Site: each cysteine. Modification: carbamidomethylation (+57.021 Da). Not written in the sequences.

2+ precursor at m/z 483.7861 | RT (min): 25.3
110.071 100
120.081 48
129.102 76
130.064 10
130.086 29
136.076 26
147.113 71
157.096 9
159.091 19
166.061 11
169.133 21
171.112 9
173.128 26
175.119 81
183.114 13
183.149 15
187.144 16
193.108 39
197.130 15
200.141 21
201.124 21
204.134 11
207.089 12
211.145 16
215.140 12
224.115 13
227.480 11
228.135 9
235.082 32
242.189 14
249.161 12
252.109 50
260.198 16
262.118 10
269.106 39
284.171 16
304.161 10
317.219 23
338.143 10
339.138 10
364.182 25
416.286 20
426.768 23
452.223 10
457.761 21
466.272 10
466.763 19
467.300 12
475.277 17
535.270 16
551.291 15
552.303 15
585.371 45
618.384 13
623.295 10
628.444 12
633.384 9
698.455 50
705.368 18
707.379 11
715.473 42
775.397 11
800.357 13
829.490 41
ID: NHSLVVGLK
Confidence: confident, 99%
Competing matches: none close
Modified residues: none
Bond coverage: 8 of 8
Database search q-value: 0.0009
Protein: Protein-glutamine gamma-glutamyltransferase 2 (TGM2, P51176)
Protein positions: 417-425
Cleavage: one end was not made by the enzyme
Residues the ladder does not order: none
Fragment ions:
- imm H, 110.071
- y1-H2O, 129.102
- y1-NH3, 130.086
- y1, 147.113
- a2, 224.115
- b2-NH3, 235.082
- b2, 252.109
- y2, 260.198
- y3, 317.219
- b3, 339.138
- y4, 416.286
- y8++, 426.768
- b4, 452.223
- prec-NH3++, 475.277
- b5, 551.291
- y6, 628.444
- y7-NH3, 698.455
- b7, 707.379
- y7, 715.473

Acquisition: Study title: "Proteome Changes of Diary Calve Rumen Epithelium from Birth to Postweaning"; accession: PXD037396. Taxon: Bos taurus. Sample conditions: strain: Holstein; material: rumen epithelium. Proteolysis was carried out with trypsin. Peptides were fragmented with HCD and the spectra were recorded on Q Exactive HF.